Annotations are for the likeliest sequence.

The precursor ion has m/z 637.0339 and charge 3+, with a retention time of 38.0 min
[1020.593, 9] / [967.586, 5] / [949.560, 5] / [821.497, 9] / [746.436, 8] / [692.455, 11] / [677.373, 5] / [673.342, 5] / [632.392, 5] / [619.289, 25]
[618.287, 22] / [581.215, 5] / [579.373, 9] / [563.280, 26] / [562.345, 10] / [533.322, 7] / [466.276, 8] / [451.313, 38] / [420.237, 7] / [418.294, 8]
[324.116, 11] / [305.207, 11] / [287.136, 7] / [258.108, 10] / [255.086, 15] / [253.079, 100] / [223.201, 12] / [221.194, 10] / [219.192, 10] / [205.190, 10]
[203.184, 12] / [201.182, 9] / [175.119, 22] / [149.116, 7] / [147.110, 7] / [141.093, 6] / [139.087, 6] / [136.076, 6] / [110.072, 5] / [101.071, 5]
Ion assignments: 451.313 (y(1)); 420.237 (b(1)); 533.322 (b(2)); 632.392 (b(3)); 746.436 (b(4)); 101.071 (imm(Q))
Proposed peptide: (itraq8)-DIVNLNQEDIK(itraq8)
Reliability: 90%
Modified residues: an iTRAQ 8-plex tag on the N-terminus and an iTRAQ 8-plex tag on K11
Chemical formula: C69[13C]14H141N21[15N]2O27
Matched intensity: 14%
Cleavages seen: 5 of 10
From protein: tRNA (cytosine(34)-C(5))-methyltransferase (C7M84_023364, A0A3R7PE78)
Taxon: Penaeus vannamei
Observed mass: 1908.080 Da
Order not fixed by the main ion series: L5-I10

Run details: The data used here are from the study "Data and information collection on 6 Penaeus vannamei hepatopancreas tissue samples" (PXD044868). Derived from Penaeus vannamei. Experimental condition: material: hepatopancreas; treatment: white spot syndrome virus infection; time: 12 h post infection. Proteolysis was carried out with trypsin. Instrument: Q Exactive HF.